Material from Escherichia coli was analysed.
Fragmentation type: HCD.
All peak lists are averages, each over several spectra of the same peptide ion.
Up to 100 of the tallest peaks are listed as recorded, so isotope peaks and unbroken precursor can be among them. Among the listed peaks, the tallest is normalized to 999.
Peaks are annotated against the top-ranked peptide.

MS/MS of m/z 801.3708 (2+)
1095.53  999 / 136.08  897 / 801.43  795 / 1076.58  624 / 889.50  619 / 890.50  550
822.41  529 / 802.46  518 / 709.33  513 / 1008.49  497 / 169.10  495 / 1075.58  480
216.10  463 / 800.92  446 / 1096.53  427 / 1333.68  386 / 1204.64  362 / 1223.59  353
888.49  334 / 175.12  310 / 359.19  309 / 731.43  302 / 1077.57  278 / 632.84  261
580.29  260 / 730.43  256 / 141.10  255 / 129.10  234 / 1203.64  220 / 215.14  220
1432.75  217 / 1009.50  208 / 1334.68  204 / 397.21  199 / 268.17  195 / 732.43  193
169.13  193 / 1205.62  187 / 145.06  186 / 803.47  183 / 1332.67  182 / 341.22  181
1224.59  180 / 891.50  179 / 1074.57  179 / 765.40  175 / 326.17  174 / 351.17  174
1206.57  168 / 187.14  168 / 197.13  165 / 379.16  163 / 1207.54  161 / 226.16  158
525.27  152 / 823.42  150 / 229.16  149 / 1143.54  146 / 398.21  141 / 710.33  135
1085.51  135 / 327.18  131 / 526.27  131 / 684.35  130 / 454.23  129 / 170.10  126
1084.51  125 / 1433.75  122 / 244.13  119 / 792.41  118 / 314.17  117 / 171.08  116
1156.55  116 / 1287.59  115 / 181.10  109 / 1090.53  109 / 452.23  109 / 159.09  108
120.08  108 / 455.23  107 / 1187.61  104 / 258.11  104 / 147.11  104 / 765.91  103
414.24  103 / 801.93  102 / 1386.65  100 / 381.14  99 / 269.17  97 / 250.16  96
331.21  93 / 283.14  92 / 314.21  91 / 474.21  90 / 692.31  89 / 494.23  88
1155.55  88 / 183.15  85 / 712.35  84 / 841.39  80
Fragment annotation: 175.12 y1 +R, 452.23 y3 +NY, 580.29 y4 +Q, 709.33 y5 +E, 822.41 y6 +I, 1008.49 y7 +W, 1095.53 y8 +S, 1223.59 y9 +Q, 1386.65 y10 +Y, 145.06 b2 +SG, 216.10 b3 +A, 379.16 b4 +Y, 1206.57 y9-NH3, 351.17 a4, 136.08 Imm-Y, 159.09 Imm-W, 710.33 y5 13C, 823.42 y6 13C, 1009.50 y7 13C, 1096.53 y8 13C, 1224.59 y9 13C
Proposed sequence: SGAYQSWIEQNYR
Certainty: secure
Next best: none in contention
Modifications: none
Theoretical neutral mass: 1600.7270 Da
Bond coverage: 10 of 12
Residues whose order the peaks leave open: S1-G2, N11-Y12